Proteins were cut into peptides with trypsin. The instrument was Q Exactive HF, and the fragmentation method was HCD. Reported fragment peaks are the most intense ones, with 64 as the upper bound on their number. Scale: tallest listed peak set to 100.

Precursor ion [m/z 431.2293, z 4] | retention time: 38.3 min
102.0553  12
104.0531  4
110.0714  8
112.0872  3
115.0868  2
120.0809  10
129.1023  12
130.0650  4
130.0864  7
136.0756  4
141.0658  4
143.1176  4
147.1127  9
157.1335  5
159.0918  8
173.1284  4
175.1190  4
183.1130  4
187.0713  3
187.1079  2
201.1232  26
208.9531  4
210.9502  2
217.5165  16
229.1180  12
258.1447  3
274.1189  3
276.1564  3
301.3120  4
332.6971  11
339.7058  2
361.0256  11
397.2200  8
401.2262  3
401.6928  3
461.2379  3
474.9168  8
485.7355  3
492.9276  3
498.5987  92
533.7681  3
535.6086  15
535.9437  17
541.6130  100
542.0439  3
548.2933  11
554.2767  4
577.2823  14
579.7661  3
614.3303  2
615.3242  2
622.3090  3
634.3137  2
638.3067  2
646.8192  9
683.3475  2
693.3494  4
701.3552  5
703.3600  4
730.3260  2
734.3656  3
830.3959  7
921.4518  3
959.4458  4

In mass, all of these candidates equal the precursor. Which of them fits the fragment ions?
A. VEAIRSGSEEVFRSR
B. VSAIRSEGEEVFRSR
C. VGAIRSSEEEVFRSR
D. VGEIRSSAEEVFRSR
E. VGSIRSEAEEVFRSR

A
Per candidate, the matched b and y ions number 9 for A, 6 for B, 5 for C, 4 for D and 5 for E.

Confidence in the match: firm
Identified fragments: 102.0553 -> imm. E | 112.0872 -> imm. R-NH3 | 120.0809 -> imm. F | 175.1190 -> y1 | 201.1232 -> a2 | 229.1180 -> b2 | 332.6971 -> y5 2+ | 397.2200 -> y6 2+ | 401.2262 -> y3-NH3 | 474.9168 -> y12 3+ | 498.5987 -> y13 3+ | 533.7681 -> y9 2+ | 541.6130 -> y14 3+ | 548.2933 -> y4-NH3 | 577.2823 -> y10 2+ | 646.8192 -> y11-NH3 2+ | 703.3600 -> y12-NH3 2+